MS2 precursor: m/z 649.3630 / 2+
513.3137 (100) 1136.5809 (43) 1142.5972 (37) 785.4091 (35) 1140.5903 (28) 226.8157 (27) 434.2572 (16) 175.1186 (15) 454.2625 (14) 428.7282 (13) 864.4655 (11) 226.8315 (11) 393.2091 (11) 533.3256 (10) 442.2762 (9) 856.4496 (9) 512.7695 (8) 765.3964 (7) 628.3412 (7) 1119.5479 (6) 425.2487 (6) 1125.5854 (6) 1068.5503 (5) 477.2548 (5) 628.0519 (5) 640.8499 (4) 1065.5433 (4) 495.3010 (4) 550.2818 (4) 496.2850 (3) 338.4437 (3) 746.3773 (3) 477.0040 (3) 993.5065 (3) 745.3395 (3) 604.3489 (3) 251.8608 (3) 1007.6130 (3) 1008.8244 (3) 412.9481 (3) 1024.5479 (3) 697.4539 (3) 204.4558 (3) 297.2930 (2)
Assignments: 175.1186 y1; 442.2762 y4; 513.3137 y5; 628.3412 y6; 765.3964 y7; 864.4655 y8; 434.2572 b1; 533.3256 b2; 785.4091 b4; 393.2091 b4^2; 856.4496 b5; 428.7282 b5^2; 477.2548 b6^2; 1024.5479 b7; 512.7695 b7^2; 425.2487 y4-NH3; 496.2850 y5-NH3; 640.8499 parent-NH3^2
Rank 1: [TMTpro]-EVHDAPAVR
Confidence: 99%
Elemental formula: C50[13C]7H93N15[15N]2O17
Error: +0.3 ppm
Explained intensity: 54%
Backbone bonds with an ion: 8 of 8
Order taken from the database: none

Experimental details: The peptides result from digestion with trypsin. The measurements were made on Orbitrap Fusion Lumos.